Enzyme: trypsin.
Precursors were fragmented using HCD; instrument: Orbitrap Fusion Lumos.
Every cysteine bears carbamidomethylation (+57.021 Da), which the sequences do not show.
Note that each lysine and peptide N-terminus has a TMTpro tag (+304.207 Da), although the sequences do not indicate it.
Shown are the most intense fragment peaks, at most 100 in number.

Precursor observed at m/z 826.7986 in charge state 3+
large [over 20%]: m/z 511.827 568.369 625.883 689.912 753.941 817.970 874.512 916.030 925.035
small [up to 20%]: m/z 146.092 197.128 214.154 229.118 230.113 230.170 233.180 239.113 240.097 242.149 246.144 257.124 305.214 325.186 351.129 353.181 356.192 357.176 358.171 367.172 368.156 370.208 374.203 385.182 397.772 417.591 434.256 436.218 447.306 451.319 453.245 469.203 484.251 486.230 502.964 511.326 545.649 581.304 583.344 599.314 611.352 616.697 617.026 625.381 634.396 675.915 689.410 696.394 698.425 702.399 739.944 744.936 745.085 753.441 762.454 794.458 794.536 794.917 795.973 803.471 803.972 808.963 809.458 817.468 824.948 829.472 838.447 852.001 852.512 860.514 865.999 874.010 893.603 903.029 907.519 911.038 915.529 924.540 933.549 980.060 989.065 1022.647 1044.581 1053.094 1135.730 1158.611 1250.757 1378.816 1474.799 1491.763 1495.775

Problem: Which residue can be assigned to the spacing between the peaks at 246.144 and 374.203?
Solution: Here the gap is 128.059, a match for glutamine (Q) with its residue mass of 128.059.

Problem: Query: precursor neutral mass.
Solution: 2477.374 Da, found by subtracting 1.00728 from the m/z and multiplying the difference by 3.

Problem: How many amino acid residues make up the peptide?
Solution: Number of residues: 16.

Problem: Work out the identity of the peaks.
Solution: 246.144 [y(2) +LN], 374.203 [y(3) +Q], 794.536 [b(2) +GK], 397.772 [b(2)++], 893.603 [b(3) +V], 447.306 [b(3)++], 1022.647 [b(4) +E], 511.827 [b(4)++], 1135.730 [b(5) +I], 568.369 [b(5)++], 1250.757 [b(6) +D], 625.883 [b(6)++], 1378.816 [b(7) +Q], 689.912 [b(7)++], 753.941 [b(8)++ +Q], 817.970 [b(9)++ +Q], 874.512 [b(10)++ +L], 925.035 [b(11)++ +T], 989.065 [b(12)++ +Q], 1053.094 [b(13)++ +Q], 229.118 [y(2)-NH3], 356.192 [y(3)-H2O], 357.176 [y(3)-NH3], 484.251 [y(4)-H2O], 744.936 [b(8)-H2O++], 808.963 [b(9)-H2O++], 809.458 [b(9)-NH3++], 865.999 [b(10)-NH3++], 916.030 [b(11)-H2O++], 980.060 [b(12)-H2O++], 1044.581 [b(13)-NH3++], 214.154 [int QL-CO], 230.113 [int TQ], 242.149 [int QL], 257.124 [int QQ], 358.171 [int TQQ], 370.208 [int QQL], 385.182 [int QQQ], 486.230 [int TQQQ], 305.214 [intact tag]

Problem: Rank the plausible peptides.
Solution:
* GKVEIDQQQLTQQQLN: 99%

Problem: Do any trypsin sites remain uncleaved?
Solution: The count is 1, after K2.